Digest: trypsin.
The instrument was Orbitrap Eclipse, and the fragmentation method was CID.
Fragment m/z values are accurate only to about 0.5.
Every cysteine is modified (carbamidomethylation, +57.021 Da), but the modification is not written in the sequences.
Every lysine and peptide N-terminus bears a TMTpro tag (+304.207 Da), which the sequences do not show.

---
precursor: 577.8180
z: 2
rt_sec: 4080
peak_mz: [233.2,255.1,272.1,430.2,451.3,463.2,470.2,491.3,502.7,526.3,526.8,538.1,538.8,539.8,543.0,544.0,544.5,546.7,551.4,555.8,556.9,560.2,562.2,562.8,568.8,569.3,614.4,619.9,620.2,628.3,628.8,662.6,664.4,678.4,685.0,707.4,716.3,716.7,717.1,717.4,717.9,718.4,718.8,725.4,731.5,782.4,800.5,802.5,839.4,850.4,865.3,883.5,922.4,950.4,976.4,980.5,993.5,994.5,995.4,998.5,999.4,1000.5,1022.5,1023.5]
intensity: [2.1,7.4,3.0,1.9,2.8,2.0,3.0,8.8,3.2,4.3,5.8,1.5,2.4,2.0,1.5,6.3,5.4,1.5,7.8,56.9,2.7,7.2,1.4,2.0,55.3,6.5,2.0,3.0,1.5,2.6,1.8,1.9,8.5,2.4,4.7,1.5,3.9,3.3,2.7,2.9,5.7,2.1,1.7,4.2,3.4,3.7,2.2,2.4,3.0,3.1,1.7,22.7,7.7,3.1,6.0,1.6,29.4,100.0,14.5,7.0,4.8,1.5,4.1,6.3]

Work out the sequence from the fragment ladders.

The precursor appears at m/z 577.8180 with charge 2+; its neutral mass is 1153.621 Da.

Start at 1.007 (a proton) and follow the b series from the N-terminus:
b1 491.3: +490.3 = W with the terminal +304.21
b3 725.4: +234.1 = a mass that would fit A + Y, or F + S, or H + P, or M(+15.99) + S
b4 782.4: +57.0 = G
b5 883.5: +101.1 = T
b6 980.5: +97.0 = P
Step from the last b ion to MH+ less water: 156.1 = R

What the steps support is W[234.1 Da]GTPR; they leave the rest open.

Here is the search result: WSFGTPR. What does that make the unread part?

234.1 Da is SF, whose residues add up to 234.100.
Total: 1153.620 Da calculated, 1153.621 Da from the precursor.

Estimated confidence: 0.99
Peaks accounted for: y2-17 at 255.1 | y2 at 272.1 | b1 at 491.3 | p-18^2 at 568.8 | y6 at 664.4 | b3 at 725.4 | b4 at 782.4 | b5 at 883.5 | b6 at 980.5